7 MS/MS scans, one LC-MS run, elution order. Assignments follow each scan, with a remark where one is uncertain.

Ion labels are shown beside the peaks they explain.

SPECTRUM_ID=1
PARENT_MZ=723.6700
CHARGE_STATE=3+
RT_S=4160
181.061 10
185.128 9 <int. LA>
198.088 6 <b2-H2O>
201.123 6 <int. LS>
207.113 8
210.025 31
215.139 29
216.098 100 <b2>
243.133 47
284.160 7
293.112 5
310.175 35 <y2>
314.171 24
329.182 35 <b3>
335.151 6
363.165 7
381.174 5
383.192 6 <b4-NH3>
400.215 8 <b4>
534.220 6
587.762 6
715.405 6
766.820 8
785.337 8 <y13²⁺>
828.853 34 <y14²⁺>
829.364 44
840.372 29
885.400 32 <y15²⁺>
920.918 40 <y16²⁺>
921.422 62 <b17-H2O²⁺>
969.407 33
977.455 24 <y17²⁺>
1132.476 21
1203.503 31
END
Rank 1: SQLALSGDYSHC(cam)ANQNIYK
Match confidence: 90%
Chemical formula: C92H141N27O32S
Calculated monoisotopic mass: 2167.9957 Da
Precursor error: -3.5 ppm
Matched intensity: 53%
Taxon: Caenorhabditis elegans

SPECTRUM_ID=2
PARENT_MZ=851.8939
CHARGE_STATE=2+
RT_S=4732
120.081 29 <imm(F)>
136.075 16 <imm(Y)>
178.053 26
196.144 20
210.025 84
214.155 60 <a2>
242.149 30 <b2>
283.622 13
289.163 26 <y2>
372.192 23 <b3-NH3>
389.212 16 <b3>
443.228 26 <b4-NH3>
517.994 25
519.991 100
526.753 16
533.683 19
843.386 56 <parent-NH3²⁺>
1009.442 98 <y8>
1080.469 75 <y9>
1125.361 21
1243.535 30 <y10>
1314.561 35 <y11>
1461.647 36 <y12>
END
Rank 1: QIFAYAGQQYEDNR
Match confidence: 90%
Chemical formula: C75H107N21O25
Calculated monoisotopic mass: 1701.7747 Da
Precursor error: -0.9 ppm
Matched intensity: 63%
Taxon: Caenorhabditis elegans

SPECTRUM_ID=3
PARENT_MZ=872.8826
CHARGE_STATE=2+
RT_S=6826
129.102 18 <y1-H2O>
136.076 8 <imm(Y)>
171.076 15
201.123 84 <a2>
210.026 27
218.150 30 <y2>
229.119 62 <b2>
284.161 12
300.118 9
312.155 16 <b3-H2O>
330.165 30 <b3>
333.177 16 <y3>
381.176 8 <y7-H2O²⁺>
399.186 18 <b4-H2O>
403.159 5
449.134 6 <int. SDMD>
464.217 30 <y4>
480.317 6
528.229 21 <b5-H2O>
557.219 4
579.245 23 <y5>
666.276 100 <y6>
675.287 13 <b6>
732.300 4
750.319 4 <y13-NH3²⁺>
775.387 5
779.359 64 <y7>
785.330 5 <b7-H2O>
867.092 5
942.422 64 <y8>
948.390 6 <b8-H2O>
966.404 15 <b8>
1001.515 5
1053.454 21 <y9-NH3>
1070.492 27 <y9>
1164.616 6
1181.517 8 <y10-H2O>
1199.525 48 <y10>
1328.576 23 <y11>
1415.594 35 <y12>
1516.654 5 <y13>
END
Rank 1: DLTSEEQYISDMDAK
Match confidence: 99%
Chemical formula: C72H113N17O31S
Calculated monoisotopic mass: 1743.7509 Da
Precursor error: -0.2 ppm
Matched intensity: 89%
Taxon: Caenorhabditis elegans

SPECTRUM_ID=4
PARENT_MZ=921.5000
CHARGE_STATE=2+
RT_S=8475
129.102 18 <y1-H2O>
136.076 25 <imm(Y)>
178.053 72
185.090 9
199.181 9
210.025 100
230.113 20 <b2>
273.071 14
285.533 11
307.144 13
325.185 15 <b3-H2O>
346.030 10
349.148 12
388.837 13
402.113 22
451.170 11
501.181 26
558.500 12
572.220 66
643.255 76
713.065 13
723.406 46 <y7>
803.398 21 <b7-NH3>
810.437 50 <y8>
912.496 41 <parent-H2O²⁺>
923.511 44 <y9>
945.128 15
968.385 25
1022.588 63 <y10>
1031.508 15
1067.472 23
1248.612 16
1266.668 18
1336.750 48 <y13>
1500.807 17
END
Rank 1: QTLYSNIVLSGGTTLFK
Match confidence: 90%
Chemical formula: C84H136N20O26
Calculated monoisotopic mass: 1840.9935 Da
Precursor error: -4.4 ppm
Matched intensity: 39%
Taxon: Caenorhabditis elegans

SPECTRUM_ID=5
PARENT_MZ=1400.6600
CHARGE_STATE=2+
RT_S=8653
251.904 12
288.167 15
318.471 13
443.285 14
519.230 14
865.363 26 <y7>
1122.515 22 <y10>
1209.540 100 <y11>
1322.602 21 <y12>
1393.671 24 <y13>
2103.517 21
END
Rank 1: AFAASASPDTFNNLAISSGISDNDWTK
Match confidence: 60%

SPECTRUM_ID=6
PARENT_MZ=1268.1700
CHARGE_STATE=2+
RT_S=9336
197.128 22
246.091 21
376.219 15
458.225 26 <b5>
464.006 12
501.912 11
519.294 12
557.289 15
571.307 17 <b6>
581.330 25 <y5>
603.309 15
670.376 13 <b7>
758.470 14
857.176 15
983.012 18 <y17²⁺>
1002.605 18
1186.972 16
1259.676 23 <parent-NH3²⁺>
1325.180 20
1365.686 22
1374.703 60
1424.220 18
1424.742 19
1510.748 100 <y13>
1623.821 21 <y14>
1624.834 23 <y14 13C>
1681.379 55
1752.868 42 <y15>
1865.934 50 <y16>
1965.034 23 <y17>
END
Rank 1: LGESAIVIELPEGEVRFDGYTIK
Match confidence: 90%
Chemical formula: C115H183N27O37
Calculated monoisotopic mass: 2534.3268 Da
Precursor error: -0.5 ppm
Matched intensity: 50%
Taxon: Caenorhabditis elegans

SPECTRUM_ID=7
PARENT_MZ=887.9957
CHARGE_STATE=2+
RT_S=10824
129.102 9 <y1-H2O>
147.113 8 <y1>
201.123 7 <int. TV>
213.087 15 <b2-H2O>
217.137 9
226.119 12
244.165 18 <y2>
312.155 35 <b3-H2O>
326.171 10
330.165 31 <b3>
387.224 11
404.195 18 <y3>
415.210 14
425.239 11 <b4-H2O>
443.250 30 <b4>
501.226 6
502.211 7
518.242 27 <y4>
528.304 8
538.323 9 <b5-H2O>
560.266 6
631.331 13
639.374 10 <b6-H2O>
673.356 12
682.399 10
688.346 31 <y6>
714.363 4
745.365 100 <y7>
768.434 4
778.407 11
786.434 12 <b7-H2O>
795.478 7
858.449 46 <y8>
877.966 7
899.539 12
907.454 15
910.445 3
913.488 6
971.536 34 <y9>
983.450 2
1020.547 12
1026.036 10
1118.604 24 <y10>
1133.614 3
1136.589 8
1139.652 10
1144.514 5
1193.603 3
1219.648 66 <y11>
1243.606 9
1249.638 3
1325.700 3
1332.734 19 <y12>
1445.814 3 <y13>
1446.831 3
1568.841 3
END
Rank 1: ETVLITFLLGGINC(cam)PK
Match confidence: 99%
Chemical formula: C81H135N19O23S
Calculated monoisotopic mass: 1773.9699 Da
Precursor error: +3.9 ppm
Matched intensity: 68%
Taxon: Caenorhabditis elegans

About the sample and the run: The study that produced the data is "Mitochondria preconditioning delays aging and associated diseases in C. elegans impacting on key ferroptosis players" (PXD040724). The origin of the sample is Caenorhabditis elegans. The study asks whether mild iron depletion, through frataxin silencing or the iron chelator bipyridine, protects C. elegans against hypoxia-, age- and proteotoxicity-induced neuromuscular decline, possibly by counteracting ferroptosis. Proteomics of worm lysates was used to examine the mechanism. The sample was digested using trypsin. Mass spectrometer: Q Exactive.